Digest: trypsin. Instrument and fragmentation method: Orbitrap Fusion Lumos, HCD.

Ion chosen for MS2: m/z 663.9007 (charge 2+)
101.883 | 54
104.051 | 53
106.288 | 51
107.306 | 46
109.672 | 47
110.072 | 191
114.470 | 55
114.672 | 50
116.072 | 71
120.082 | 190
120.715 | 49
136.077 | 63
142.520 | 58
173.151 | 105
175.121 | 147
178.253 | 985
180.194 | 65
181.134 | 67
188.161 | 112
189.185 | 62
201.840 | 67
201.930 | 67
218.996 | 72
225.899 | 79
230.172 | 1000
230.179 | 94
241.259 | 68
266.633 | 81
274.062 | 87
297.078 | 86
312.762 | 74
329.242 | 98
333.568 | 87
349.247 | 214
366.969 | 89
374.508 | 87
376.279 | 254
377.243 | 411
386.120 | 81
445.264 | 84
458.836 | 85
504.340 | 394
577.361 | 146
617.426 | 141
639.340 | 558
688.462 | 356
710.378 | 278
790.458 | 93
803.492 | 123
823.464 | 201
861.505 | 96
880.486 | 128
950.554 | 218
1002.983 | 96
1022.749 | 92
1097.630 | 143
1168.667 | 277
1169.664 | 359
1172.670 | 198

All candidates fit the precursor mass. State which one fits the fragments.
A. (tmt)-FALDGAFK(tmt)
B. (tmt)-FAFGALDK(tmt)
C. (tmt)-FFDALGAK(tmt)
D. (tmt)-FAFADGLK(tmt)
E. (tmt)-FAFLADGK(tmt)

It is C, (tmt)-FFDALGAK(tmt).

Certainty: confident
Interpreted peaks: 120.082 = Imm-F; 230.172 = cleaved tag; 349.247 = a1; 376.279 = y1; 377.243 = b1; 504.340 = y3; 617.426 = y4; 639.340 = b3; 688.462 = y5; 710.378 = b4; 803.492 = y6; 823.464 = b5; 880.486 = b6; 950.554 = y7